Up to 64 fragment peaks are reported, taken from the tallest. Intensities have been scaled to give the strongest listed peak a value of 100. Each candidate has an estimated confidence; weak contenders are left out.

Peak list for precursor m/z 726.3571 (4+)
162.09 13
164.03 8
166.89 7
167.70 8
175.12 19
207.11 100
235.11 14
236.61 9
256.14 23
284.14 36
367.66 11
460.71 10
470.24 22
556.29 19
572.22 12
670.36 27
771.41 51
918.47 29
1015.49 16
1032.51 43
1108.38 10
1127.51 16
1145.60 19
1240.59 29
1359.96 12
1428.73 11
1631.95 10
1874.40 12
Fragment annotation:
* 175.12 = y1
* 207.11 = a2
* 235.11 = b2
* 256.14 = internal PW-CO
* 284.14 = internal PW
* 470.24 = y4
* 670.36 = y6
* 771.41 = y7
* 918.47 = y8
* 1015.49 = y9-NH3
* 1032.51 = y9
* 1145.60 = y10
* 1428.73 = y12
Sequence: SFDNDNLIHFSAIPWLNFTSISHAR
Confidence: 0.90
Modifications: none | Elemental formula: C133H192N36O38 | Calculated mass: 2901.4198 Da | Error: -7.1 ppm | Species: Flavobacterium johnsoniae

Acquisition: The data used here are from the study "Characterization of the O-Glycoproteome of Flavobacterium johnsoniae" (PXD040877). The material is from Flavobacterium johnsoniae UW101. Proteins were subjected to digestion with trypsin. Measurements were performed with Orbitrap Fusion Lumos as the instrument.